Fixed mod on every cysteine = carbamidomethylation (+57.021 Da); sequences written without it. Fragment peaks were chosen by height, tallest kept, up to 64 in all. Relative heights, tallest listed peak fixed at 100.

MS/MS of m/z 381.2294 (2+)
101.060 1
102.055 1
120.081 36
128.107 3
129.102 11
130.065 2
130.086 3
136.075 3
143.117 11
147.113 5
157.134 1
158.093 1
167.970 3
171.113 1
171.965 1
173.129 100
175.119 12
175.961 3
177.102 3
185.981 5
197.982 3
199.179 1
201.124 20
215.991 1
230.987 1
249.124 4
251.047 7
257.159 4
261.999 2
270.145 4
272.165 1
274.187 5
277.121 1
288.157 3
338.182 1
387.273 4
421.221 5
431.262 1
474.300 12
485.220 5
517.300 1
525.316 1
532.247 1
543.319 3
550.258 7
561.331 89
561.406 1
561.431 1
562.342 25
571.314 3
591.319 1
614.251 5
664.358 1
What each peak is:
y1 175.119
y2 274.187
y3 387.273
y4 474.300
y5 561.331
b2 201.124
b3 288.157
y1-NH3 158.093
y2-NH3 257.159
y5-H2O 543.319
y5-H2O^2 272.165
b3-H2O 270.145
a2 173.129
Possible identities:
* SLSSIVR, 0.98
PTMs: none | Formula: C32H60N10O11 | Monoisotopic mass: 760.4443 Da | Explained intensity: 60% | Backbone bonds with an ion: 5 of 6 | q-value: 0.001 | Precursor neutral mass: 760.444 Da

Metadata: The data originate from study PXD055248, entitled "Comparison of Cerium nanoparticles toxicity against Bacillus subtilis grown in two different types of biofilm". Derived from Bacillus subtilis. Sample details: strain: NCIB3610. The proteins had been digested by trypsin. Data were collected on Q Exactive.